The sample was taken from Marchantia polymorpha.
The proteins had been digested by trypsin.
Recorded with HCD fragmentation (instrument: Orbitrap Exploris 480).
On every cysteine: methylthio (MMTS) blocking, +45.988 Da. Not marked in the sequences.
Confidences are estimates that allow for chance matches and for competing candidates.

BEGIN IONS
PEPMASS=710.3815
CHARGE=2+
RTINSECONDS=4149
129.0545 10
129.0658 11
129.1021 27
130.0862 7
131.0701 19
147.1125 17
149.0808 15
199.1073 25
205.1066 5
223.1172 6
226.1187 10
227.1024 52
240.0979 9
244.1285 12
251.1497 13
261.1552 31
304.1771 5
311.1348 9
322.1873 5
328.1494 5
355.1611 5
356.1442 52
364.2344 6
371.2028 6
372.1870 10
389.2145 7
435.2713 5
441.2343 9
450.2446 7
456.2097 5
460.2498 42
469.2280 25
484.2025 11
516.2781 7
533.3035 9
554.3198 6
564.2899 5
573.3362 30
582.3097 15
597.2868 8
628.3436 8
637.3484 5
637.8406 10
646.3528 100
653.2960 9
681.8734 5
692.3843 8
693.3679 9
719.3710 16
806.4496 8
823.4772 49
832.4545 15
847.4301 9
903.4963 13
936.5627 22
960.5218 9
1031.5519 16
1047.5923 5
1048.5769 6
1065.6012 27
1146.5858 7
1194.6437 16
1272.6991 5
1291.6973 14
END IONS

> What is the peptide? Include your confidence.
* GAPEEILHLAQNK (very strong)

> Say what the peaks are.
  129.0658 b2
  129.1021 y1-H2O
  130.0862 y1-NH3
  147.1125 y1
  199.1073 internal-PE-CO
  226.1187 b3
  227.1024 internal-PE
  244.1285 y2-NH3
  251.1497 internal-LH
  261.1552 y2
  322.1873 internal-HLA
  355.1611 b4
  356.1442 internal-PEE
  364.2344 internal-ILH
  371.2028 y3-H2O
  372.1870 y3-NH3
  389.2145 y3
  435.2713 internal-LHLA
  450.2446 internal-HLAQ
  456.2097 a5
  460.2498 y4
  469.2280 internal-PEEI
  484.2025 b5
  516.2781 b10(2+)
  533.3035 y9(2+)
  573.3362 y5
  582.3097 internal-PEEIL
  597.2868 b6
  637.3484 y11-H2O(2+)
  637.8406 y11-NH3(2+)
  646.3528 y11(2+)
  681.8734 y12(2+)
  693.3679 y6-NH3
  719.3710 internal-PEEILH
  806.4496 y7-NH3
  823.4772 y7
  847.4301 b8
  936.5627 y8
  960.5218 b9
  1031.5519 b10
  1047.5923 y9-H2O
  1048.5769 y9-NH3
  1065.6012 y9
  1194.6437 y10
  1291.6973 y11